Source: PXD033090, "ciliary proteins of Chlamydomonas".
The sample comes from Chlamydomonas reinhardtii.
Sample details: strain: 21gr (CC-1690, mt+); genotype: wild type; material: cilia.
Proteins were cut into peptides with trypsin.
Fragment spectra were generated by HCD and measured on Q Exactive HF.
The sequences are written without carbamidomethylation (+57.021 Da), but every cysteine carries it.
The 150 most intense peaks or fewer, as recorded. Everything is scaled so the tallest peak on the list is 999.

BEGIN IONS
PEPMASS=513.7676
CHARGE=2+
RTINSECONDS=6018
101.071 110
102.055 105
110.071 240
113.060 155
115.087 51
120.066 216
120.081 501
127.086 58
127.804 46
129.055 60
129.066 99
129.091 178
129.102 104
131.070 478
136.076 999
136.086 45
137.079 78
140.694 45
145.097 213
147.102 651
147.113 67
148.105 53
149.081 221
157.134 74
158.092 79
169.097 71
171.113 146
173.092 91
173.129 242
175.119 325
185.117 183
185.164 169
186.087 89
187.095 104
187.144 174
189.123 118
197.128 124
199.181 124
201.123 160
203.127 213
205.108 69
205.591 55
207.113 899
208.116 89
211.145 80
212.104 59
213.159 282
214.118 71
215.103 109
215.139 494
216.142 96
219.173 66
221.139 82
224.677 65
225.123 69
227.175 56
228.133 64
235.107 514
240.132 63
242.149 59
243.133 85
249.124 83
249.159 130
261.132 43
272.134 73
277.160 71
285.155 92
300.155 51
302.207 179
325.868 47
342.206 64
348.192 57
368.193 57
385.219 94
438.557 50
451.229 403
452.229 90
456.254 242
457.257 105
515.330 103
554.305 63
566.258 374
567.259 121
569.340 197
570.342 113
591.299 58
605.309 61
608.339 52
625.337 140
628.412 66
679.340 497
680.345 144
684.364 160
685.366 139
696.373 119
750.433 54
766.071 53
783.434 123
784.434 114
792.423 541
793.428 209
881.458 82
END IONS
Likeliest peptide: AYLLDFER
Conf.: 99%
Mass error: +2.4 ppm
Matched intensity: 37%
Source protein: EF-hand domain-containing protein (CHLRE_14g609202v5, A0A2K3CX80)
Location: 114-121
Stretches of unproven order: A1-Y2, F6-E7
Fragment ions: 102.055 [immonium E]; 120.081 [immonium F]; 136.076 [immonium Y]; 137.079 [immonium Y 13C]; 158.092 [y1-NH3]; 175.119 [y1]; 207.113 [a2]; 208.116 [a2 13C]; 235.107 [b2]; 348.192 [b3]; 451.229 [y3]; 452.229 [y3 13C]; 566.258 [y4]; 567.259 [y4 13C]; 679.340 [y5]; 680.345 [y5 13C]; 792.423 [y6]; 793.428 [y6 13C]